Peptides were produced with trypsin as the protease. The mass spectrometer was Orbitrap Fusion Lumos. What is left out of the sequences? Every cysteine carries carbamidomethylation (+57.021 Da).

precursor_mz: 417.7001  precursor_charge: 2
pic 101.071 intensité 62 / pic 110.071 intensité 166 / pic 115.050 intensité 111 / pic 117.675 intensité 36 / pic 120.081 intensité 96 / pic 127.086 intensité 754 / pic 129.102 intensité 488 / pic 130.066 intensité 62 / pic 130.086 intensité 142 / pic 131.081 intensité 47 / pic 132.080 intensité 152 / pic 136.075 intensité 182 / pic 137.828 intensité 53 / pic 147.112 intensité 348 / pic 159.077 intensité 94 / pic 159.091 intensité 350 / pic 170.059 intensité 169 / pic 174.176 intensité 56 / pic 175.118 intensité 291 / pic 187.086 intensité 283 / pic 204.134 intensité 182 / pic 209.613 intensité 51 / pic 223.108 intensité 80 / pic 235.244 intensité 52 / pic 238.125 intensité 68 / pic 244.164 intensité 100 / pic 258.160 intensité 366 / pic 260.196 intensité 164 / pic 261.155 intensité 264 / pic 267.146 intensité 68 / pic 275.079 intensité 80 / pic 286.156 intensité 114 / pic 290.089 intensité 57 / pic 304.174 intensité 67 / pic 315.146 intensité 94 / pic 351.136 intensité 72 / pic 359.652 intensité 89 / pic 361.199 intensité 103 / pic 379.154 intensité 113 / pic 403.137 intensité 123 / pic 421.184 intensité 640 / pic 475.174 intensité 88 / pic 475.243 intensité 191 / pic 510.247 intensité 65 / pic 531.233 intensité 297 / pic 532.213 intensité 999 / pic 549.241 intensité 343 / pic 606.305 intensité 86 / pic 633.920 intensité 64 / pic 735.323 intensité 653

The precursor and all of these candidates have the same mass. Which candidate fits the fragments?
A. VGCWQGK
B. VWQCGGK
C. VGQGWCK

Answer: B
Tally of matched b and y ions: 3 for A, 7 for B and 2 for C.

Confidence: almost certain
Marked peaks:
| m/z | ion |
|---|---|
| 101.07 | Q immonium |
| 115.05 | internal GG |
| 129.10 | y1-H2O |
| 130.09 | y1-NH3 |
| 147.11 | y1 |
| 159.09 | W immonium |
| 204.13 | y2 |
| 258.16 | a2 |
| 261.16 | y3 |
| 275.08 | internal CGG |
| 286.16 | b2 |
| 315.15 | internal WQ |
| 359.65 | y6-NH3++ |
| 403.14 | internal QCGG |
| 421.18 | y4 |
| 475.17 | internal WQC |
| 532.21 | y5-NH3 |
| 549.24 | y5 |
| 735.32 | y6 |